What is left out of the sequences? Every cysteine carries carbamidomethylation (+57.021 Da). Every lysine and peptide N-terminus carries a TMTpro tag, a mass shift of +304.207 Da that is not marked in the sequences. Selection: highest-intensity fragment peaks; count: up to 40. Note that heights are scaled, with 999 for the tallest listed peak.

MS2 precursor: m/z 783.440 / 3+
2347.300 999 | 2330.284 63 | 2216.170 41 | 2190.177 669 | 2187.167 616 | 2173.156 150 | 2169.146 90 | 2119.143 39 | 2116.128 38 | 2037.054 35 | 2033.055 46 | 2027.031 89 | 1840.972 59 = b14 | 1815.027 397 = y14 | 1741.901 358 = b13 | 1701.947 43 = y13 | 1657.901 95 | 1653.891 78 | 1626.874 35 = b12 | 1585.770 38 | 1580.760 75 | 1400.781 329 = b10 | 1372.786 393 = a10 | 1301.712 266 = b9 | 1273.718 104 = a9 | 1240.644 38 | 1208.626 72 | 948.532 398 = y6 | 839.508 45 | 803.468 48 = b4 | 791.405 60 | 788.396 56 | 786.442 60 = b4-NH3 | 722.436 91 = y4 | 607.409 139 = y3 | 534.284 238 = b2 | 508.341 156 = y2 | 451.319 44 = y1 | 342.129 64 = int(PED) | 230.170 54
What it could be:
1. NDIRPLSNSVPEDVGK [secure, 99%]
Modified residues: only the fixed ones; Formula: C89[13C]14H172N24[15N]4O33; Calculated monoisotopic mass: 2347.2993 Da; Residues the ladder does not order: N1-D2, P5-S9, P11-E12

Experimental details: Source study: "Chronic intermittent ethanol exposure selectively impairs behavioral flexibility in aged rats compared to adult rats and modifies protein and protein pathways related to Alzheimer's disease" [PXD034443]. Source organism: Rattus norvegicus. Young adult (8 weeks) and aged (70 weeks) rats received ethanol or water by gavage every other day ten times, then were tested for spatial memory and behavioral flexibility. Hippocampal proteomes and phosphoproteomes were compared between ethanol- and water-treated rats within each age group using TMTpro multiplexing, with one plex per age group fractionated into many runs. Recorded for this sample: material: hippocampus; time: aged (70 weeks old at start); tmt mix: ethanol gavage and water gavage rats; fraction: 22. Digestion was done with trypsin. Data were collected on Q Exactive HF.